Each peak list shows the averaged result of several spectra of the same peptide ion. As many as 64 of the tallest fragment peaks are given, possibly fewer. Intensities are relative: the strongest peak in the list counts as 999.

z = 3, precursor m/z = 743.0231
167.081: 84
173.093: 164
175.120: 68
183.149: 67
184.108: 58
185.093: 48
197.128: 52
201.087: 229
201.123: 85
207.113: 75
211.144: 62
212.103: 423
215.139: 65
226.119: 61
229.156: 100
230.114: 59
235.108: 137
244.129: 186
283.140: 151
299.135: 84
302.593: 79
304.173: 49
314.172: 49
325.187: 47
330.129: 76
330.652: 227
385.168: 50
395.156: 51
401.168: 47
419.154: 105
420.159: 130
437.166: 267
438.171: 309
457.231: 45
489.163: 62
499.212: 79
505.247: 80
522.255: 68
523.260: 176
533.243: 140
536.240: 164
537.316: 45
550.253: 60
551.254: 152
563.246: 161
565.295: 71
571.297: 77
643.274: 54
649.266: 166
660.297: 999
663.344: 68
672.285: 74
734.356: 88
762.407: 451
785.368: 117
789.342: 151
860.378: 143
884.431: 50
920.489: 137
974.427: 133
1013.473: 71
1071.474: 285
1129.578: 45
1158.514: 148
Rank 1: AEEAGVDLVEISPNAEPPVC[+31.9898]R, probability 90%
PTMs: dioxidation on C20; Chemical formula: C93H151N25O36S; Theoretical neutral mass: 2226.0474 Da; Cleavages seen: 9 of 20; Protein: Translation initiation factor IF-3 (infC, P0A707); Position in protein: 46-66; Taxon: Escherichia coli; Stretches of unproven order: A1-E2, G5-D7, S12-C20
Ion assignments: 175.120 is y1, 551.254 is y10++, 201.087 is b2, 330.129 is b3, 401.168 is b4, 672.285 is b7, 785.368 is b8, 884.431 is b9, 1013.473 is b10, 173.093 is a2

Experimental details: Source organism: Escherichia coli. Method used for fragmentation: HCD.